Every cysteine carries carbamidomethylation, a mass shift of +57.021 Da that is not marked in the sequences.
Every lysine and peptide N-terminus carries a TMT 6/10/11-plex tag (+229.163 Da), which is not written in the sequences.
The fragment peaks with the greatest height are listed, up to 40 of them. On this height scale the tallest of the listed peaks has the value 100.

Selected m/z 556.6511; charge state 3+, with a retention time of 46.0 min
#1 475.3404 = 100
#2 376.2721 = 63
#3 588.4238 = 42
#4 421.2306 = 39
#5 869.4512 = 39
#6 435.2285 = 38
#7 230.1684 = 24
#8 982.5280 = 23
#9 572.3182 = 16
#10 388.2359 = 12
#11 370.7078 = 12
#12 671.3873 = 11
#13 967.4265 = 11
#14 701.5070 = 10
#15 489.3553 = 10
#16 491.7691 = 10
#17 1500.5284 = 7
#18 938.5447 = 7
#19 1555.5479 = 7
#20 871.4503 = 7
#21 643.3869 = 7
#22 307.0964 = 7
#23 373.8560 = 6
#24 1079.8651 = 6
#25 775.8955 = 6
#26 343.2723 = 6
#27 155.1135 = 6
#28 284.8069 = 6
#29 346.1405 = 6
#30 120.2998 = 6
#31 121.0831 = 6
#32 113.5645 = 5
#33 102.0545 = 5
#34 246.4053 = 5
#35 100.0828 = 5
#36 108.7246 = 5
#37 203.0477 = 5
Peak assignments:
102.0545,imm E
230.1684,tag ion
376.2721,y1
388.2359,b2
475.3404,y2
572.3182,b4
588.4238,y3
671.3873,b5
701.5070,y4
869.4512,b7-H3PO4
967.4265,b7
982.5280,b8-H3PO4
Possible identities:
1. TGPSVS(+79.97)ELIVK, probability 0.99
Mods: phosphorylation on S6; Theoretical neutral mass: 1666.9312 Da; Mass error: +0.1 ppm; Explained intensity: 61%; Cleavages seen: 7 of 10; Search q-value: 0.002; From protein: Histone H1 (zgc:110425, Q503M9); Protein's organism: Danio rerio; Neutral mass: 1666.931 Da; Order not shown by the fragments: T1-G2, P3-S4, S6-E7

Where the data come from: Organism: Danio rerio. Digested with trypsin. The fragmentation method was HCD, and the measurements were made on Q Exactive Plus.